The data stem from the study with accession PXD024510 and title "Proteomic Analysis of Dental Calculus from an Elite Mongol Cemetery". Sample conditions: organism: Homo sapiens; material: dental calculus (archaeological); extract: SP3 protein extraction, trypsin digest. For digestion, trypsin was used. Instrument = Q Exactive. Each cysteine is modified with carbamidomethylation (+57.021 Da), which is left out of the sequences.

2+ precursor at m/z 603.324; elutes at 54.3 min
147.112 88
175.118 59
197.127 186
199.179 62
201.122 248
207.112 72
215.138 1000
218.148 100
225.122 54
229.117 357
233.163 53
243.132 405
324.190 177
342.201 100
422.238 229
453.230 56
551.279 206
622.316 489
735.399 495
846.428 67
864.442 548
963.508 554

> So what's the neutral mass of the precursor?
1204.633 Da, obtained as 2 × (m/z − 1.00728).

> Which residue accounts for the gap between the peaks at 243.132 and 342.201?
Observed 99.069, residue mass 99.068, matched to valine (V).

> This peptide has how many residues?
11 amino acid residues.

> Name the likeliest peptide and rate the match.
EIVELAEGFAK
Match confidence: 0.99

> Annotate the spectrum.
y1: 147.112
y2: 218.148
y4: 422.238
y5: 551.279
y6: 622.316
y7: 735.399
y8: 864.442
y9: 963.508
b2: 243.132
b3: 342.201
y2-NH3: 201.122
y8-H2O: 846.428
b2-H2O: 225.122
b3-H2O: 324.190
b4-H2O: 453.230
a2: 215.138
internal-VE: 229.117

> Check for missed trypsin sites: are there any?
None were missed.